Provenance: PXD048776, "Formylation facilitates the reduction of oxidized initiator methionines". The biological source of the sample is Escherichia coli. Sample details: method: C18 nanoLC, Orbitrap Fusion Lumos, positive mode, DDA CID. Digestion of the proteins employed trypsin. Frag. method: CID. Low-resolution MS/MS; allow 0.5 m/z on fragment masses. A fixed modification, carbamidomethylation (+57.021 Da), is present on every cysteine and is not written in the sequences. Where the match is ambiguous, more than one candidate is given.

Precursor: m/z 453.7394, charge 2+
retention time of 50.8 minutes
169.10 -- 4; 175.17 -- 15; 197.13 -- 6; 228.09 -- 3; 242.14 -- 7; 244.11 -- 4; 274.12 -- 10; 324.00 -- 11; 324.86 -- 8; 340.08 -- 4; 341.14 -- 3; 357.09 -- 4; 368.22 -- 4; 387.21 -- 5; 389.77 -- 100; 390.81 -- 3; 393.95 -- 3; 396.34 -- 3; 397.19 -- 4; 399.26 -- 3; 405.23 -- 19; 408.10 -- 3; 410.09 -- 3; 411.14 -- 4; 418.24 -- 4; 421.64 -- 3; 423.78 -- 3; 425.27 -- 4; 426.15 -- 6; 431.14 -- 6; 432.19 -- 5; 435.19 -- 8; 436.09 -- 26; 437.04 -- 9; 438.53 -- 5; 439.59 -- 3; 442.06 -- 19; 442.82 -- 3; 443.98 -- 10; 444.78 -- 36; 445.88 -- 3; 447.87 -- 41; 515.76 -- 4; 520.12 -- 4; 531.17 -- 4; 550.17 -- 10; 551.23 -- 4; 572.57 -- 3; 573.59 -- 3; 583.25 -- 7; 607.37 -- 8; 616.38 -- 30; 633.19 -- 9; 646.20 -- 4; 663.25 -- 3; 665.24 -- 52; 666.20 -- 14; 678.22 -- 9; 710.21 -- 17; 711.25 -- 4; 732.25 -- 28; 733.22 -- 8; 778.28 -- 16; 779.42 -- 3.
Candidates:
#1 GAIDM(diox)IVR, probability 90%
Formula: C37H67N11O13S | Theoretical neutral mass: 905.4641 Da | Bond coverage: 6 of 7 | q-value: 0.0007 | Species: Escherichia coli | Measured neutral mass: 905.464 Da
Interpreted peaks: 389.77 y6²⁺ | 665.24 y5 | 444.78 p-H2O²⁺ | 732.25 b7 | 778.28 y6 | 175.17 y1 | 666.20 y5+i | 274.12 y2 | 550.17 y4 | 633.19 b6 | 733.22 b7+i | 242.14 b3 | 387.21 y3 | 520.12 b5 | 357.09 b4 | 551.23 y4+i | 779.42 y6+i